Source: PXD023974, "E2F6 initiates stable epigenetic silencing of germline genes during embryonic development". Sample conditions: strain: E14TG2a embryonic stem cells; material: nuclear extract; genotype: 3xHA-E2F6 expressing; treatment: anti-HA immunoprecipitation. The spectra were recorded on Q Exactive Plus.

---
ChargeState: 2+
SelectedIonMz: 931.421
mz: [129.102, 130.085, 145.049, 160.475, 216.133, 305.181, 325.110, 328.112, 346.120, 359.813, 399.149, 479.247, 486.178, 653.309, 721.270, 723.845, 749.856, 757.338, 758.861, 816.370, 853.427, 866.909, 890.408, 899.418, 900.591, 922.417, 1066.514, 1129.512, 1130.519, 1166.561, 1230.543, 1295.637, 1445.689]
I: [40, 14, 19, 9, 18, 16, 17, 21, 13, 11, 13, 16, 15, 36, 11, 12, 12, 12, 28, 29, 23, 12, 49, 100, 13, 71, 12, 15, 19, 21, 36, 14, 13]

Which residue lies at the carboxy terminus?
Lysine (K).

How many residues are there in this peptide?
The peptide is 18 residues long.

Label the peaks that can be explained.
ion	m/z
y3	305.181
y5	479.247
y7	653.309
y9	853.427
y11	1129.512
y12	1230.543
y14	1445.689
y15^2+	758.861
y16^2+	816.370
y17^2+	866.909
b3	346.120
y1-H2O	129.102
y1-NH3	130.085
y12-CH4SO	1166.561
y15-H2O^2+	749.856
b3-H2O	328.112
b4-H2O	399.149
b5-H2O	486.178
parent-CH4SO^2+	899.418
parent-H2O^2+	922.417
internal SK	216.133
y11 isotope	1130.519

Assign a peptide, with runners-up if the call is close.
ETDASKTM[Oxidation]ETVSSSSSAK 99%

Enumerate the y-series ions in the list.
y3, y5, y7, y9, y11, y12, y14, y15, y16 and y17.

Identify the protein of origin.
Zinc finger protein 638 (Znf638, Q61464), residues 777 to 794.